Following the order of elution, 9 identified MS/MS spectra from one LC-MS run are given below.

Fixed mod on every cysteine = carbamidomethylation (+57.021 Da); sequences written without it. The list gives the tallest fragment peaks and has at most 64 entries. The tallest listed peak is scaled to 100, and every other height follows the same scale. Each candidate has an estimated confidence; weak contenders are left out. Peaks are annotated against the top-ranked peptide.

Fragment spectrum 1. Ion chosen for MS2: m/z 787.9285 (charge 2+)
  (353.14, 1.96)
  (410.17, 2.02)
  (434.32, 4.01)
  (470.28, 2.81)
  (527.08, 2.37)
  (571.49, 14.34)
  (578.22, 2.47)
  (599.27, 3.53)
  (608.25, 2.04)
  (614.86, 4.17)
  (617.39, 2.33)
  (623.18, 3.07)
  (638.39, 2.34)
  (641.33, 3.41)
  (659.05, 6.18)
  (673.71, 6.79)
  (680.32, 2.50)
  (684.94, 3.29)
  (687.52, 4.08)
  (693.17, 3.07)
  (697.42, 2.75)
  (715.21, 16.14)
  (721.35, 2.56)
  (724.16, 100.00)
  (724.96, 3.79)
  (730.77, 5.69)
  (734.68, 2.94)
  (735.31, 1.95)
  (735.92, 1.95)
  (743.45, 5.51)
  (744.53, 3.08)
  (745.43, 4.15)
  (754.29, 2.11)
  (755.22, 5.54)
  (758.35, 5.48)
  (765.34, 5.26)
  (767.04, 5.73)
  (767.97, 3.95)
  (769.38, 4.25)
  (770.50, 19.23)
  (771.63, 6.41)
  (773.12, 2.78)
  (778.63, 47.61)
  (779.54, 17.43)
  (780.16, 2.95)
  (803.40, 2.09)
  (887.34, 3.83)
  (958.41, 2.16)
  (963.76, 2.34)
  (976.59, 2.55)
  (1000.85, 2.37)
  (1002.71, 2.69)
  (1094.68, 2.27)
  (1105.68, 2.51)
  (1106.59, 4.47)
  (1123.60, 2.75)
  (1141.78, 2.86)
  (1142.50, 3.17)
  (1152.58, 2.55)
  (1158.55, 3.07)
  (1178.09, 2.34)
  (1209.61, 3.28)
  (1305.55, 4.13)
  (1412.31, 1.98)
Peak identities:
y4: 434.32
y9: 976.59
y10 +E: 1105.68
y12 +AE: 1305.55
b4: 470.28
b5 +E: 599.27
b10: 1141.78
b13(2+) +SLS: 715.21
b10-H2O: 1123.60
b10(2+) or a5: 571.49
precursor-H2O(2+): 778.63
Candidate peptides:
  LRAEEASLRDSLSK, probability 0.99
Intensity explained: 25%
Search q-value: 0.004
Observed mass: 1573.842 Da

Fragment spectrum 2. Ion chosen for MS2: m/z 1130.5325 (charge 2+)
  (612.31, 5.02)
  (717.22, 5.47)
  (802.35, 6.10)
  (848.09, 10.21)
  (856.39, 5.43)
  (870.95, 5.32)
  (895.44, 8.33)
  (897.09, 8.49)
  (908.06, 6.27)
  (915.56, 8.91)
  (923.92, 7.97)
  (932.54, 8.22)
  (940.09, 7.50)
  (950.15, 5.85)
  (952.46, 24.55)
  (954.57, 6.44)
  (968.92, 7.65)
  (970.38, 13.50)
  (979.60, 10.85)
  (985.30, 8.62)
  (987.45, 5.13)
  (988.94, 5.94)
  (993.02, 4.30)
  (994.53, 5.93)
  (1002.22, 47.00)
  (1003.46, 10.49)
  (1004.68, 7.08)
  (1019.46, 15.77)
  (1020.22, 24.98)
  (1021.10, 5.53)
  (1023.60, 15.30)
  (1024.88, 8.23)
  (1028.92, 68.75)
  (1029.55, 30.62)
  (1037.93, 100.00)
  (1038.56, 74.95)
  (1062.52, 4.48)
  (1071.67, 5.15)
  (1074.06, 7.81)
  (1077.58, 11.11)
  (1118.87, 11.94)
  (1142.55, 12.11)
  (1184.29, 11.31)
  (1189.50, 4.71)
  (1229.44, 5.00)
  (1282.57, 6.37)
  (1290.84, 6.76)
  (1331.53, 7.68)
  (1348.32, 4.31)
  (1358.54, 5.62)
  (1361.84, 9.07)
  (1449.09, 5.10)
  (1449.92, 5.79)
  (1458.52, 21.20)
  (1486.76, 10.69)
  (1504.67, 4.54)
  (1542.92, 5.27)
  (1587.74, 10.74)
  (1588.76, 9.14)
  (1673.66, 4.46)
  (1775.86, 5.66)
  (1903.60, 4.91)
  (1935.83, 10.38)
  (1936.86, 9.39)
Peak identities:
y8: 802.35
y11 +SKT: 1118.87
y12 +A: 1189.50
y13 +T: 1290.84
y14 +A: 1361.84
y19(2+): 940.09
y20 +G: 1935.83
y21(2+) +L: 1024.88
b6: 612.31
b10: 970.38
b11 +T: 1071.67
b12 +A: 1142.55
b13 +S: 1229.44
b15 +KT: 1458.52
b16 +E: 1587.74
b18 +TS: 1775.86
b20(2+) +QV: 1002.22
b21(2+) +A: 1037.93
b10-H2O: 952.46
b16 iso1: 1588.76
y20 iso1: 1936.86
Candidate peptides:
  NPLGDDEASATASKTETSQVAPA, probability 0.99
Intensity explained: 41%
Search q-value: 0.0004
Observed mass: 2259.050 Da

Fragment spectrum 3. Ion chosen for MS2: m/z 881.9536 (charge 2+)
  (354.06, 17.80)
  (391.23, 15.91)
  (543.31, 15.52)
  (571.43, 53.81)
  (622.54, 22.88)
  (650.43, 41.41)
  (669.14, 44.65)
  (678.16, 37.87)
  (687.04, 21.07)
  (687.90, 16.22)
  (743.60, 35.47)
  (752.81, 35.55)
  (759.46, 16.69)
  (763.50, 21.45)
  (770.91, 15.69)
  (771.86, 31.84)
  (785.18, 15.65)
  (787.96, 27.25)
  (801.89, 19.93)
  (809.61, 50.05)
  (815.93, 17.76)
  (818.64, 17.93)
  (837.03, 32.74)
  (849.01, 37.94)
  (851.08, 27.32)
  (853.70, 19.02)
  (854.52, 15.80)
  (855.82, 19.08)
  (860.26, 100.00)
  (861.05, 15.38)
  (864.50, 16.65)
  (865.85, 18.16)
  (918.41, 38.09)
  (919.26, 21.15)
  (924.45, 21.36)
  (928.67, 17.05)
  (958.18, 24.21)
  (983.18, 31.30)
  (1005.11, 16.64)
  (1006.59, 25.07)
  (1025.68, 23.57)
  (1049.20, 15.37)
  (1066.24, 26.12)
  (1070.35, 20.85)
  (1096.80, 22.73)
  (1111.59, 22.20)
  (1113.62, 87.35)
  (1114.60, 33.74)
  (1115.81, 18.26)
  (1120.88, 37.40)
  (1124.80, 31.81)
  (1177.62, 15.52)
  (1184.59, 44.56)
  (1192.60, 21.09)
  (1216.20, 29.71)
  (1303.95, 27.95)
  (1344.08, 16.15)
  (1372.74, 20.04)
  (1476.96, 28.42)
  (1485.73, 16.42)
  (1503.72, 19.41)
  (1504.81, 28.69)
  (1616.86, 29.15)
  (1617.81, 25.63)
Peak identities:
y3 +MLK: 391.23
y6 +AST: 650.43
y12: 1192.60
y15(2+) +ILR: 787.96
b5: 571.43
b11: 1113.62
b12 +A: 1184.59
b14 +ST: 1372.74
b14(2+): 687.04
b15 +M: 1503.72
b16 +L: 1616.86
b15-H2O: 1485.73
b11 iso1: 1114.60
b16 iso1: 1617.81
Candidate peptides:
  TSILRPGGSEDASTMLK, probability 0.90
Intensity explained: 26%
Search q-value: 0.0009
Observed mass: 1761.893 Da

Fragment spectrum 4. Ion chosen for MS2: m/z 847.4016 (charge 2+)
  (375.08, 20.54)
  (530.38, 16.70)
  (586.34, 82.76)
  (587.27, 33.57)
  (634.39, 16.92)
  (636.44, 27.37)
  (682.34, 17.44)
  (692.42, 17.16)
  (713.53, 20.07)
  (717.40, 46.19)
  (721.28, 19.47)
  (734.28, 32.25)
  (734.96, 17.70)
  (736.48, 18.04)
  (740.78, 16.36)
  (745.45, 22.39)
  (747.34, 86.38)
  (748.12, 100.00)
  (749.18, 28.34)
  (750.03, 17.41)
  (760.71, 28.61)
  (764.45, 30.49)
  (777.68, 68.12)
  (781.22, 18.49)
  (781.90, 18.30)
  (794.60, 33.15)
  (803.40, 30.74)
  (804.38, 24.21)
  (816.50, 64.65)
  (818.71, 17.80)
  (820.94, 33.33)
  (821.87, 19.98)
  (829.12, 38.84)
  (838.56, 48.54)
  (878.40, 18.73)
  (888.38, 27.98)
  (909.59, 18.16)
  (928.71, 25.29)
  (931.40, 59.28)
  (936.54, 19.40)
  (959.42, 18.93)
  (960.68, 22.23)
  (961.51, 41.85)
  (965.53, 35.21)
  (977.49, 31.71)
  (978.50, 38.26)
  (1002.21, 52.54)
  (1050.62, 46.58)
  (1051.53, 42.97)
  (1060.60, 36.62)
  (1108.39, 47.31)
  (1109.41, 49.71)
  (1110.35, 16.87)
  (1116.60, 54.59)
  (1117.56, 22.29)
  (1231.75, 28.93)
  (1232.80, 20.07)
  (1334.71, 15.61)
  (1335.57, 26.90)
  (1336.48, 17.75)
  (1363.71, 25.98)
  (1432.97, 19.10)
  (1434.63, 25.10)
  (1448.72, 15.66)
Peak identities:
y5: 586.34
y6 +M: 717.40
y7 +V: 816.50
y8 +D: 931.40
y9(2+) +K: 530.38
y10 +G: 1116.60
y11 +D: 1231.75
y13(2+) +MM: 747.34
b8: 878.40
b9 +V: 977.49
b10 +M: 1108.39
b12 +PE: 1334.71
b7-H2O: 745.45
b9-H2O: 959.42
precursor-H2O(2+): 838.56
y5 iso1: 587.27
y10 iso1: 1117.56
y11 iso1: 1232.80
Candidate peptides:
  SIMMDGKDVMPEVNK, probability 0.99
Intensity explained: 35%
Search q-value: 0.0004
Observed mass: 1692.789 Da

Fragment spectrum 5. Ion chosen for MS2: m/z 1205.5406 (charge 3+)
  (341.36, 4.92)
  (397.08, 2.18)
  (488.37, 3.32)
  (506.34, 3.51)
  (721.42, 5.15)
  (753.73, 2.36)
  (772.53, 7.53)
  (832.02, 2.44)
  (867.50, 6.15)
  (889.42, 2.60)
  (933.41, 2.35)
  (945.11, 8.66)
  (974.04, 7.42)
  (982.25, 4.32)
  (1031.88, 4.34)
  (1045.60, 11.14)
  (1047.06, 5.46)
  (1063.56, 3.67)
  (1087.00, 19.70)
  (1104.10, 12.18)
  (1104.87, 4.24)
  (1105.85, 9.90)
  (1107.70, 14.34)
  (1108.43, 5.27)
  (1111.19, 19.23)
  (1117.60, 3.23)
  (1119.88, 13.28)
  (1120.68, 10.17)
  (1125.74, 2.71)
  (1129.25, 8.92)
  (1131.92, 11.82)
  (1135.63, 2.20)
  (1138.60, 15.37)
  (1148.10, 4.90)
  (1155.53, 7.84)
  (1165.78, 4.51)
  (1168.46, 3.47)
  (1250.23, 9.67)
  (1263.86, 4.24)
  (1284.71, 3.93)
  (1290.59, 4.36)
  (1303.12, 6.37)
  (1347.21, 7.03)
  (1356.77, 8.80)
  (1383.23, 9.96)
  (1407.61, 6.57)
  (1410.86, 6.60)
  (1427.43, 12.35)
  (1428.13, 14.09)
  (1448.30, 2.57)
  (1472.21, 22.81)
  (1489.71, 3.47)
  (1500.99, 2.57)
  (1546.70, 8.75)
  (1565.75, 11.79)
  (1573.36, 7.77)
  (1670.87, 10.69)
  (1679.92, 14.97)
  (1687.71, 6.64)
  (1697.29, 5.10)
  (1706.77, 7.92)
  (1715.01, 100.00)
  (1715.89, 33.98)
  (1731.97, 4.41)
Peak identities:
y13: 1290.59
y26(2+): 1303.12
y27(2+) +C: 1383.23
b25(2+): 1356.77
b29(2+): 1565.75
b30(3+) +Q: 1087.00
b31(3+) +V: 1119.88
b32(2+) +A: 1715.01
Candidate peptides:
  NCM[Oxidation]LTTLCCGKNPLGDDEASATASKTETSQVAPA, probability 0.90
Intensity explained: 29%
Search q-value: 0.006
Observed mass: 3613.600 Da

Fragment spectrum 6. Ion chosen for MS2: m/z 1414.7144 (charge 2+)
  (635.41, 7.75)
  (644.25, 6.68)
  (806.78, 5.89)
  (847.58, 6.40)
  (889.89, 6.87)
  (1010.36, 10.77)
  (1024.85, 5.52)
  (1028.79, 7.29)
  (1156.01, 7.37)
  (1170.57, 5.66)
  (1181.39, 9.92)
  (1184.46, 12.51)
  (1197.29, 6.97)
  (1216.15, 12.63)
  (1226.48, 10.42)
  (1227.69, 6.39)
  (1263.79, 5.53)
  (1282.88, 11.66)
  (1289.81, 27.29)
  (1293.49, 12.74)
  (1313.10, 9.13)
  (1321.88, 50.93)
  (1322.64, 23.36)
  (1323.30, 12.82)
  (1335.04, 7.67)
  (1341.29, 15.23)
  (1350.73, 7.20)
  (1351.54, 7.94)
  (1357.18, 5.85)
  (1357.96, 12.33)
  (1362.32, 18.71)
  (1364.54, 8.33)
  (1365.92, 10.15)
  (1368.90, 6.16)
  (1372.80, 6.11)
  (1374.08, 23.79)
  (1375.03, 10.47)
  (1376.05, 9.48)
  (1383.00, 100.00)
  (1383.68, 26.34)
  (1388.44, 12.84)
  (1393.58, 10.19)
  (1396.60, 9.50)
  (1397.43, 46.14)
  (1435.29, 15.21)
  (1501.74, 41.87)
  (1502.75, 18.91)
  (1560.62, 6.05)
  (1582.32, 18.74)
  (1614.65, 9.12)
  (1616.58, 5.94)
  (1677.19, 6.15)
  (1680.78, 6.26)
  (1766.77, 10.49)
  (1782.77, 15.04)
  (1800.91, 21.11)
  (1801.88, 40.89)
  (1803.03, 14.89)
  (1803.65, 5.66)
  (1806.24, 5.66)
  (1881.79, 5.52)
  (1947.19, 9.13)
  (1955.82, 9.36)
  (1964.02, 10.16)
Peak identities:
y15: 1501.74
y18 +PSD: 1800.91
y19 +Y: 1964.02
y22(2+) +TVF: 1156.01
y25(2+) +PM[Oxidation]S: 1321.88
y26-H2O(2+): 1362.32
b8-H2O: 847.58
b9-H2O: 1010.36
b17-H2O: 1766.77
a11: 1184.46
y15 iso1: 1502.75
Candidate peptides:
  SVPM[Oxidation]STVFYPSDGVATEKAVELAANTK, probability 0.90
Intensity explained: 23%
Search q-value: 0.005
Observed mass: 2827.414 Da

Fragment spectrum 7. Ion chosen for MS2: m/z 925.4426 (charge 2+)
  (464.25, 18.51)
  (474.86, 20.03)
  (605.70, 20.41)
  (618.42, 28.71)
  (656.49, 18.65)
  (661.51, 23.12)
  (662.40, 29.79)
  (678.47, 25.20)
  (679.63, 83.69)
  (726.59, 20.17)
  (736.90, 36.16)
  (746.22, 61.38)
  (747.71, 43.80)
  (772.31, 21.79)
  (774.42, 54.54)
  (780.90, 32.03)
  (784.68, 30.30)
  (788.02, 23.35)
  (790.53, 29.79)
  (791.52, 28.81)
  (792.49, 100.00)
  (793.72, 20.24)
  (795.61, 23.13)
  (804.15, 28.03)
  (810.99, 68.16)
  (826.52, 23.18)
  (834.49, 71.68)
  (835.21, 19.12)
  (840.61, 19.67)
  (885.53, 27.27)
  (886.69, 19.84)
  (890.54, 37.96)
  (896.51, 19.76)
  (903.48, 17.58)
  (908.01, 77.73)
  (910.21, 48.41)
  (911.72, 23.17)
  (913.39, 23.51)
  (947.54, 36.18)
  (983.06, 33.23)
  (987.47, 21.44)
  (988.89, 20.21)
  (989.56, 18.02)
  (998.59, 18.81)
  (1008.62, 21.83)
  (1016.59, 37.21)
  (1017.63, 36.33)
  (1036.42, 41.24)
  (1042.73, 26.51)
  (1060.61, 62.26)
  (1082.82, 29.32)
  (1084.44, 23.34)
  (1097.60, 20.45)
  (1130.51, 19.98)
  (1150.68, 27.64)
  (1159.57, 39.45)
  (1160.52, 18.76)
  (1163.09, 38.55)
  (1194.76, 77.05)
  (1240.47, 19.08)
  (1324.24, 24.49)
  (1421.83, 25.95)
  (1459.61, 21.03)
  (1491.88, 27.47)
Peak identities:
y6: 618.42
y8 +DT: 834.49
y9 +L: 947.54
y10 +L: 1060.61
y11 +V: 1159.57
y14(2+) +PSF: 746.22
b7: 790.53
b8 +L: 903.48
b9 +L: 1016.59
b8-H2O: 885.53
b9-H2O: 998.59
b8-H2O iso1: 886.69
y11 iso1: 1160.52
Candidate peptides:
  TEEPSFVLLDTDAAGER, probability 0.90
Intensity explained: 22%
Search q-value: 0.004
Observed mass: 1848.871 Da

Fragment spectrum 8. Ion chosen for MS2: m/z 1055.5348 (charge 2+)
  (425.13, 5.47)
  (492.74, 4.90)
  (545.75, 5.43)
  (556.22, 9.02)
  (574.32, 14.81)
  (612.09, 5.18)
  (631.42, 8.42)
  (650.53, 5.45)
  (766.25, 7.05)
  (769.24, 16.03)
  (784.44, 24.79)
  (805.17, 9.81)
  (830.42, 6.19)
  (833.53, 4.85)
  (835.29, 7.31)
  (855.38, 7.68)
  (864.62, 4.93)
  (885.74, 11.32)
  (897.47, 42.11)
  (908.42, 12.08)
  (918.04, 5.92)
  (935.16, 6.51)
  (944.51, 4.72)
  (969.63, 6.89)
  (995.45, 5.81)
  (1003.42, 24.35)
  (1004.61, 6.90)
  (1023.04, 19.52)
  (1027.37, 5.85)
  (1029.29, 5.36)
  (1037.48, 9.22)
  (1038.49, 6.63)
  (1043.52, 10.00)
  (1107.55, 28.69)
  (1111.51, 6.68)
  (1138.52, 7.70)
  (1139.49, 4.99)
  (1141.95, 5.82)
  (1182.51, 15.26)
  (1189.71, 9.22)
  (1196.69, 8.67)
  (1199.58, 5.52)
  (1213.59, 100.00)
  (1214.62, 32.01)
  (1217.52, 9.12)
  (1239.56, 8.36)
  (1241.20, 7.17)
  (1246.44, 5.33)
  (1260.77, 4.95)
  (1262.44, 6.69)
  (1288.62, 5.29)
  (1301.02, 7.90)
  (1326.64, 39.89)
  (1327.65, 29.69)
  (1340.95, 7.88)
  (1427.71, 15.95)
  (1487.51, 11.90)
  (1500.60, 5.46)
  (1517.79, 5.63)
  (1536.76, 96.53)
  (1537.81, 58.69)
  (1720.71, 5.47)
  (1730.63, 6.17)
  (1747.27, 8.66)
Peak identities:
y7: 805.17
y9 +PT: 1003.42
y11 +PL: 1213.59
y12 +L: 1326.64
y14 +PI: 1536.76
y14(2+): 769.24
b5: 574.32
b7 +PI: 784.44
b8 +L: 897.47
b10 +PL: 1107.55
b14: 1517.79
y17-H2O(2+): 908.42
b5-H2O: 556.22
b7-H2O: 766.25
b12-NH3: 1288.62
y9 iso1: 1004.61
y11 iso1: 1214.62
y12 iso1: 1327.65
y14 iso1: 1537.81
Candidate peptides:
  M[Oxidation]ESPIPILPLPTPDSETEK, probability 0.90
Intensity explained: 62%
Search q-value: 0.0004
Observed mass: 2109.055 Da

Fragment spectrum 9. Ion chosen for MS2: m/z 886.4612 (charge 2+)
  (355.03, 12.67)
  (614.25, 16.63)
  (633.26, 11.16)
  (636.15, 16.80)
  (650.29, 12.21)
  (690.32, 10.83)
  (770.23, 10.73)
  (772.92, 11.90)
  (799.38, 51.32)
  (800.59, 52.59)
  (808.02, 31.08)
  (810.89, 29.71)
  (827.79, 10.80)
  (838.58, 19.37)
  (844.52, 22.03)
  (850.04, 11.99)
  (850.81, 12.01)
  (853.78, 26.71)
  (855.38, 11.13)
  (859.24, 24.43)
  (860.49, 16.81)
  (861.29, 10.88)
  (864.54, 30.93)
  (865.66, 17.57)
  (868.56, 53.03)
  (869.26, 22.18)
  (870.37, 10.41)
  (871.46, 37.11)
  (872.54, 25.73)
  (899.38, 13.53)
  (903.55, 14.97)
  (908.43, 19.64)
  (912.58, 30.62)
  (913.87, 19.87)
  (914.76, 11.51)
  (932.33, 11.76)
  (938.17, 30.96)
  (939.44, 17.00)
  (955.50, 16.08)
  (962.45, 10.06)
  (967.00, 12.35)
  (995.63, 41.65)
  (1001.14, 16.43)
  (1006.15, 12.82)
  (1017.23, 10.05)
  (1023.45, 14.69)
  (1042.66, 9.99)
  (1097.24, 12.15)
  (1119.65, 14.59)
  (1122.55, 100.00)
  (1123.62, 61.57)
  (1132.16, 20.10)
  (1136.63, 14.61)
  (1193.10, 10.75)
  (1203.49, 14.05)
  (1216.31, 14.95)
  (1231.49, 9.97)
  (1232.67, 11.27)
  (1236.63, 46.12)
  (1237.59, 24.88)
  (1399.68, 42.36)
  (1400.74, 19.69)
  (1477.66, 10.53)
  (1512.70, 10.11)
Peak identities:
y6: 799.38
y7 +I: 912.58
y9 +PI: 1122.55
y10 +N: 1236.63
y11 +Y: 1399.68
y12 +I: 1512.70
y13(2+) +S: 800.59
b6: 650.29
b10: 1136.63
b6-NH3: 633.26
b9-H2O: 955.50
b10-NH3: 1119.65
b11-NH3: 1232.67
y9 iso1: 1123.62
y10 iso1: 1237.59
y11 iso1: 1400.74
Candidate peptides:
  TASIYNPIIYIMMNK, probability 0.99
Intensity explained: 38%
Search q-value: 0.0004
Observed mass: 1770.908 Da

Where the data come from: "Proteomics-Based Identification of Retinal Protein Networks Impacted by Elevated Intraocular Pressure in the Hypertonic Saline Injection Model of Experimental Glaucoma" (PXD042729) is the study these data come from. The analysed material came from Rattus norvegicus. Recorded for this sample: strain: Brown Norway; material: retina; health: ocular hypertension; treatment: hypertonic saline episcleral vein injection; time: 3 weeks after ocular hypertension. Protease for the digest: trypsin. The measurements were made on LTQ Orbitrap Velos. Fragment tolerance: 0.5 m/z.